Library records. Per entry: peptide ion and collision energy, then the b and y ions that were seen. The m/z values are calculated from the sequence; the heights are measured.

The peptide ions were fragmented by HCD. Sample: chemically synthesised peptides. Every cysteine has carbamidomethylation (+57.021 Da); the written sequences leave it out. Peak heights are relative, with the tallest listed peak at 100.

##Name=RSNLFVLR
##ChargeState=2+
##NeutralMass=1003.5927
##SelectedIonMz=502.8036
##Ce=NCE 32
175.119 (I=100) <y1>
244.140 (I=7) <b2>
387.271 (I=7) <y3>
471.267 (I=11) <b4>
534.340 (I=15) <y4>
618.336 (I=22) <b5>
647.424 (I=8) <y5>
717.404 (I=42) <b6>
761.467 (I=19) <y6>
830.488 (I=35) <b7>
848.499 (I=23) <y7>

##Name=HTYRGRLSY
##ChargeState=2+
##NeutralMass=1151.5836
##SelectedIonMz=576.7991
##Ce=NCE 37
182.081 (I=50) <y1>
239.114 (I=73) <b2>
269.113 (I=23) <y2>
386.204 (I=42) <b6^2+>
442.746 (I=19) <b7^2+>
457.746 (I=15) <y7^2+>
486.262 (I=100) <b8^2+>
508.270 (I=35) <y8^2+>
595.320 (I=27) <y5>
1015.532 (I=27) <y8>

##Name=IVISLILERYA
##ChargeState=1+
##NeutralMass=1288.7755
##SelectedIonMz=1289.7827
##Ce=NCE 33
213.160 (I=20) <b2>
326.244 (I=17) <b3>
409.219 (I=100) <y3>
413.276 (I=61) <b4>
526.360 (I=88) <b5>
639.444 (I=65) <b6>
651.346 (I=12) <y5>
752.528 (I=22) <b7>
764.430 (I=11) <y6>
1037.672 (I=80) <b9>

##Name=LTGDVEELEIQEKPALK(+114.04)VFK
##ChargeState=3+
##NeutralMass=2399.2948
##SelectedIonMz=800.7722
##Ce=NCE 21
215.139 (I=24) <b2>
387.187 (I=7) <b4>
458.784 (I=2) <y7^2+>
486.256 (I=7) <b5>
615.298 (I=3) <b6>
651.382 (I=3) <y10^2+>
707.924 (I=5) <y11^2+>
742.878 (I=1) <b13^2+>
744.341 (I=3) <b7>
772.446 (I=8) <y12^2+>
791.404 (I=4) <b14^2+>
828.988 (I=8) <y13^2+>
857.425 (I=2) <b8>
893.509 (I=18) <y14^2+>
916.561 (I=8) <y7>
958.030 (I=46) <y15^2+>
986.468 (I=2) <b9>
1007.565 (I=18) <y16^2+>
1044.656 (I=1) <y8>
1065.078 (I=8) <y17^2+>
1093.589 (I=100) <y18^2+>
1144.113 (I=23) <y19^2+>
1356.653 (I=1) <b12>

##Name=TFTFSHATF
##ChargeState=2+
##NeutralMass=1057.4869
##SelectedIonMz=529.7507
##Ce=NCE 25
166.086 (I=45) <y1>
249.123 (I=42) <b2>
267.134 (I=8) <y2>
350.171 (I=8) <b3>
396.687 (I=7) <b7^2+>
405.693 (I=5) <y7^2+>
447.211 (I=4) <b8^2+>
475.230 (I=5) <y4>
479.227 (I=4) <y8^2+>
562.262 (I=11) <y5>
709.330 (I=19) <y6>
792.367 (I=18) <b7>
810.378 (I=100) <y7>
893.415 (I=26) <b8>
957.446 (I=4) <y8>

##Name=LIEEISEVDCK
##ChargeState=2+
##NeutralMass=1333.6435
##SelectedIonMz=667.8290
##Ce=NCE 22
147.113 (I=4) <y1>
227.175 (I=72) <b2>
307.143 (I=15) <y2>
356.218 (I=20) <b3>
422.170 (I=23) <y3>
425.702 (I=2) <y7^2+>
485.261 (I=39) <b4>
521.239 (I=16) <y4>
554.745 (I=18) <y9^2+>
598.345 (I=22) <b5>
611.287 (I=9) <y10^2+>
650.281 (I=16) <y5>
685.377 (I=5) <b6>
737.313 (I=78) <y6>
814.419 (I=4) <b7>
850.398 (I=29) <y7>
913.488 (I=6) <b8>
979.440 (I=28) <y8>
1028.515 (I=3) <b9>
1108.483 (I=100) <y9>
1221.567 (I=4) <y10>

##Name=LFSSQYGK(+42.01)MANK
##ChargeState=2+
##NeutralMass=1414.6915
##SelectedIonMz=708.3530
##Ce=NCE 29
147.113 (I=32) <y1>
261.160 (I=59) <b2>
332.193 (I=18) <y3>
348.192 (I=8) <b3>
463.233 (I=28) <y4>
633.339 (I=6) <y5>
690.360 (I=58) <y6>
853.424 (I=71) <y7>
981.482 (I=16) <y8>
1068.514 (I=29) <y9>
1155.550 (I=100) <b10>

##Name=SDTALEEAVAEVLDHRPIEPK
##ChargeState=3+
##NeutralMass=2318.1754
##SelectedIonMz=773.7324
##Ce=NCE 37
147.113 (I=10) <y1>
203.066 (I=40) <b2>
244.166 (I=57) <y2>
304.114 (I=45) <b3>
373.208 (I=3) <y3>
375.151 (I=23) <b4>
438.756 (I=11) <y7^2+>
488.235 (I=7) <b5>
552.812 (I=3) <y9^2+>
583.345 (I=20) <y5>
602.346 (I=8) <y10^2+>
617.278 (I=2) <b6>
666.867 (I=7) <y11^2+>
702.386 (I=20) <y12^2+>
739.446 (I=16) <y6>
751.920 (I=11) <y13^2+>
787.438 (I=15) <y14^2+>
851.960 (I=18) <y15^2+>
876.505 (I=100) <y7>
916.481 (I=16) <y16^2+>
973.023 (I=11) <y17^2+>
991.532 (I=22) <y8>
1008.542 (I=5) <y18^2+>
1104.616 (I=25) <y9>
1203.684 (I=15) <y10>
1332.727 (I=15) <y11>
1403.764 (I=27) <y12>
1502.833 (I=5) <y13>
1573.870 (I=4) <y14>
1702.912 (I=2) <y15>

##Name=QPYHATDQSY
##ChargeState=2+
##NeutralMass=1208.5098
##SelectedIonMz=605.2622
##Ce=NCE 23
182.081 (I=71) <y1>
269.113 (I=100) <y2>
397.172 (I=9) <y3>
407.180 (I=9) <b7^2+>
471.209 (I=9) <b8^2+>
492.707 (I=6) <y8^2+>
512.199 (I=6) <y4>
514.725 (I=15) <b9^2+>
613.246 (I=3) <y5>
813.353 (I=9) <b7>
941.411 (I=18) <b8>
1028.443 (I=9) <b9>

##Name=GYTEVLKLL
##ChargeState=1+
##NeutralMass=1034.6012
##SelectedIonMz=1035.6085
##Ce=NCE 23
373.281 (I=11) <y3>
451.182 (I=3) <b4>
486.365 (I=9) <y4>
550.251 (I=26) <b5>
585.433 (I=3) <y5>
663.335 (I=33) <b6>
791.430 (I=15) <b7>
904.514 (I=100) <b8>

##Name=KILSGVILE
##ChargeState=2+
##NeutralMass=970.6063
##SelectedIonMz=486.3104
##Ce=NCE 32
148.060 (I=82) <y1>
242.186 (I=5) <b2>
261.145 (I=70) <y2>
355.270 (I=11) <b3>
374.229 (I=2) <y3>
442.302 (I=12) <b4>
499.324 (I=8) <b5>
598.392 (I=97) <b6>
711.476 (I=100) <b7>
824.560 (I=12) <b8>